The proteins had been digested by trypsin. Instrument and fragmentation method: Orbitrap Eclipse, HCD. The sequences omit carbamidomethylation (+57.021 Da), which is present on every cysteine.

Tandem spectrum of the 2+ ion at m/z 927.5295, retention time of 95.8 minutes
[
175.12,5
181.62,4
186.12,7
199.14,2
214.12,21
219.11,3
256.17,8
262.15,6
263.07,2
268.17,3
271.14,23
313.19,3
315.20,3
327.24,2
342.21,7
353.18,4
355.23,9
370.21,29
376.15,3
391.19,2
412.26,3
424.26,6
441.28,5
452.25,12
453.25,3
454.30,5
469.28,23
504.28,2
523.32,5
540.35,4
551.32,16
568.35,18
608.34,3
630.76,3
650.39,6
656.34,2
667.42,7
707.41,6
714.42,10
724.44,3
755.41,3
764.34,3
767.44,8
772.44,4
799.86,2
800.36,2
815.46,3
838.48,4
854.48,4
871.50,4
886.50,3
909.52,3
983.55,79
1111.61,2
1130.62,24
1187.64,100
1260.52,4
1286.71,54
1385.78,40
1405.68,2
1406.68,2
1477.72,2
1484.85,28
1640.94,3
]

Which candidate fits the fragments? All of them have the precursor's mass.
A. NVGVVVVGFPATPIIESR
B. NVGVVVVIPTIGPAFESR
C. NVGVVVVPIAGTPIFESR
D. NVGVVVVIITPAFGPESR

Candidate A. Count of matched b and y ions: 22 for A, 14 for B, 14 for C and 14 for D.

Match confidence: confident, 99%
Labelled peaks:
175.12 → y1
186.12 → a2
199.14 → int(VV)
214.12 → b2
256.17 → int(VGV)
262.15 → y2
271.14 → b3
342.21 → a4
353.18 → b4-NH3
355.23 → int(VGVV)
370.21 → b4
391.19 → y3
441.28 → a5
452.25 → b5-NH3
469.28 → b5
504.28 → y4
540.35 → a6
551.32 → b6-NH3
568.35 → b6
650.39 → b7-NH3
667.42 → b7
707.41 → b8-NH3
714.42 → y6
724.44 → b8
815.46 → y7
854.48 → b9-NH3
871.50 → b9
886.50 → y8
983.55 → y9
1130.62 → y10
1187.64 → y11
1286.71 → y12
1385.78 → y13
1484.85 → y14
1640.94 → y16